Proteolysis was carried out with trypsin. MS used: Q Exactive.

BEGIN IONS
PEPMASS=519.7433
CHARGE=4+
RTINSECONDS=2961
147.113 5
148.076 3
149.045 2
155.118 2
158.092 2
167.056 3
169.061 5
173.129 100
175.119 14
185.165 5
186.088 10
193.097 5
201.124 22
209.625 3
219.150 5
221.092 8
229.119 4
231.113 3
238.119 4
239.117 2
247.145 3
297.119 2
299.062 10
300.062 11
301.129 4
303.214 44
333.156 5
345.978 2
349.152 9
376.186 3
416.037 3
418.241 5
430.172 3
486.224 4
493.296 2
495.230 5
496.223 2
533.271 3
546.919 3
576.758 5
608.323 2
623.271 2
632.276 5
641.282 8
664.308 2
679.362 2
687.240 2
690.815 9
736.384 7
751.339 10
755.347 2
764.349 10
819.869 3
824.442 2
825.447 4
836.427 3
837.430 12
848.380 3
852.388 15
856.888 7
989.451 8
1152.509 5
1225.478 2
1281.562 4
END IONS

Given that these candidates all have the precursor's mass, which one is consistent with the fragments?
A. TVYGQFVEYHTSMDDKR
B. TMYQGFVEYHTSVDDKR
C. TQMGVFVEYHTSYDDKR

Option A, TVYGQFVEYHTSMDDKR. How many b and y ions does each candidate match? 18 for A, 5 for B and 7 for C.

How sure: 99%
Fragment ions: 175.12: y1; 303.21: y2; 418.24: y3; 209.63: y3^2+; 533.27: y4; 664.31: y5; 751.34: y6; 852.39: y7; 989.45: y8; 495.23: y8^2+; 1152.51: y9; 576.76: y9^2+; 1281.56: y10; 641.28: y10^2+; 690.82: y11^2+; 764.35: y12^2+; 856.89: y14^2+; 201.12: b2; 158.09: y1-NH3; 486.22: y8-H2O^2+; 632.28: y10-H2O^2+; 755.35: y12-H2O^2+; 819.87: y13-NH3^2+; 848.38: y14-NH3^2+; 173.13: a2; 186.09: internal GQ; 193.10: internal YG-CO; 219.15: internal FV-CO; 221.09: internal YG; 229.12: internal VE; 247.15: internal FV; 301.13: internal YH; 333.16: internal GQF; 349.15: internal YGQ; 376.19: internal FVE; 430.17: internal EYH; 496.22: internal YGQF